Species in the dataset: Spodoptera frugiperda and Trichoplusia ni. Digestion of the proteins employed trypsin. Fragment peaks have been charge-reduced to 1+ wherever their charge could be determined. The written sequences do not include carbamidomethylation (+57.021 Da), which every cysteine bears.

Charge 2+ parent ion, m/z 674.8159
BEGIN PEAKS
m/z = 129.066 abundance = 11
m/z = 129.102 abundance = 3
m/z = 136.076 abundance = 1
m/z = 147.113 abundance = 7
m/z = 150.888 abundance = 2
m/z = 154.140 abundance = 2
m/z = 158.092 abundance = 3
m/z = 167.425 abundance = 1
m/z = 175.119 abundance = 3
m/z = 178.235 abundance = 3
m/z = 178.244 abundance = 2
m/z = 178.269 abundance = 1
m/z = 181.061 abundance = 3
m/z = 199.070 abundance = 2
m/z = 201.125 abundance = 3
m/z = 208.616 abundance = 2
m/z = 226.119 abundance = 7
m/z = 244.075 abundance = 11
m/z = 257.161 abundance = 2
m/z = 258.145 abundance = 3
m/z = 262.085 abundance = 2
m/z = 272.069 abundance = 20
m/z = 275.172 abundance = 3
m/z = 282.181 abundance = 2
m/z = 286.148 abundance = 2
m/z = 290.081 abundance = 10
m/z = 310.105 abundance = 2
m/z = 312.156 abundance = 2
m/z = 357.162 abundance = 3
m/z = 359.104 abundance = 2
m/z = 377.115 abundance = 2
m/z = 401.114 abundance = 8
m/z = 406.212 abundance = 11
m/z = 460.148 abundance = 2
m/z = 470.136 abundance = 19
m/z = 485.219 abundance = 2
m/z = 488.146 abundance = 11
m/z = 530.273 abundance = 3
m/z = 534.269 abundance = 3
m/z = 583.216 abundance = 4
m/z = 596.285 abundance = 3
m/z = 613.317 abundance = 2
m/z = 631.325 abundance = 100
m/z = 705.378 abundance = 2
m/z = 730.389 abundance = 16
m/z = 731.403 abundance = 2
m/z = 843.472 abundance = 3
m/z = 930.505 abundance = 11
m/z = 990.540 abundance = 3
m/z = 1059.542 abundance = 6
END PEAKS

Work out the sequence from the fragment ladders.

Taking the precursor at m/z 674.8159 with its charge of 2+, we get a neutral mass of 1347.617 Da.

y ions: C-terminus first, starting mass water plus a proton (19.018):
y1 147.113: +128.095 = K
y2 275.172: +128.059 = Q
y3 406.212: +131.040 = M
y4 534.269: +128.057 = Q
y5 631.325: +97.056 = P
y6 730.389: +99.064 = V
y7 843.472: +113.083 = L/I
y8 930.505: +87.033 = S
y9 1059.542: +129.037 = E
Last y -> MH+ (whole peptide): 289.08 = perhaps C(+57.02) + E (order unknown)

These steps get as far as [gap 289.08]ESLVPQMQK, leaving the gaps open. Each L may be isoleucine.

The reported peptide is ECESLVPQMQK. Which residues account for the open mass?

The gap of 289.08 is EC[Carbamidomethyl], calculated 289.073.
Total: 1347.616 Da calculated, 1347.617 Da from the precursor.

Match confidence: firm
Fragment annotation: y1 147.113, y2 275.172, y3 406.212, y4 534.269, y5 631.325, y6 730.389, y7 843.472, y8 930.505, y9 1059.542, y9²⁺ 530.273, b2 290.081, y1-H2O 129.102, y2-H2O 257.161, y2-NH3 258.145, b2-H2O 272.069, b3-H2O 401.114, b4-H2O 488.146, a2 262.085, int SL 201.125, int PQ 226.119, int CES-H2O 359.104, int CES 377.115, int PQMQ 485.219